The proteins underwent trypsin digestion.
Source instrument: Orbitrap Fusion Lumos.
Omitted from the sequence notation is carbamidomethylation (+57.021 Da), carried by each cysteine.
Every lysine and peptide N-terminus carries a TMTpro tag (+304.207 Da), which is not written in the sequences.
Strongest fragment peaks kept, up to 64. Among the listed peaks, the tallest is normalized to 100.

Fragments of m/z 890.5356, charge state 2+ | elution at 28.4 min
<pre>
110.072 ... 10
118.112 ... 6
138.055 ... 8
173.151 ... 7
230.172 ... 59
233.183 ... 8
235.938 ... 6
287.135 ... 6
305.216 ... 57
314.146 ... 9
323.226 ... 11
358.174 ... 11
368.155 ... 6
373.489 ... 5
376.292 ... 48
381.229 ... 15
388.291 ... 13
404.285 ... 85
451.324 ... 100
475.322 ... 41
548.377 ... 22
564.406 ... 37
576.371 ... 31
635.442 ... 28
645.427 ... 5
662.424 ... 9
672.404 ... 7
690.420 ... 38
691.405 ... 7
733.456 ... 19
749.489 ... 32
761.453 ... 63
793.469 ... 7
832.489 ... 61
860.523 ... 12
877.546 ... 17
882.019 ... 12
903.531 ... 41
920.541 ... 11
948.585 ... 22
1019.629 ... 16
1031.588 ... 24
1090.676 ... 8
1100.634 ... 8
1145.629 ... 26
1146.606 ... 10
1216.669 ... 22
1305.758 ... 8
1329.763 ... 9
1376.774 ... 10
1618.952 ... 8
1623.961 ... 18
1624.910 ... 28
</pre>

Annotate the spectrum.
451.324 (y1 +K), 564.406 (y2 +I), 635.442 (y3 +A), 749.489 (y4 +N), 877.546 (y5 +Q), 948.585 (y6 +A), 1019.629 (y7 +A), 1090.676 (y8 +A), 1305.758 (y10 +TN), 1376.774 (y11 +A), 404.285 (b1 +V), 475.322 (b2 +A), 576.371 (b3 +T), 690.420 (b4 +N), 761.453 (b5 +A), 832.489 (b6 +A), 903.531 (b7 +A), 1031.588 (b8 +Q), 1145.629 (b9 +N), 1216.669 (b10 +A), 1329.763 (b11 +I), 860.523 (y5-NH3), 672.404 (b4-H2O), 376.292 (a1), 548.377 (a3), 662.424 (a4), 733.456 (a5), 882.019 (precursor-NH3^2), 287.135 (ATN internal), 314.146 (AQN internal), 358.174 (ATNA internal), 305.216 (intact tag)

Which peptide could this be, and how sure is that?
1. VATNAAAQNAIK (99%)

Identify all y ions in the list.
y1, y2, y3, y4, y5, y6, y7, y8, y10 and y11.

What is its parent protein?
Talin-2 (Tln2, Q71LX4), residues 903 to 914.

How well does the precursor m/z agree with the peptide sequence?
The m/z calculates to 890.5323, so the error is +3.7 ppm.

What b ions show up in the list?
b1, b2, b3, b4, b5, b6, b7, b8, b9, b10 and b11.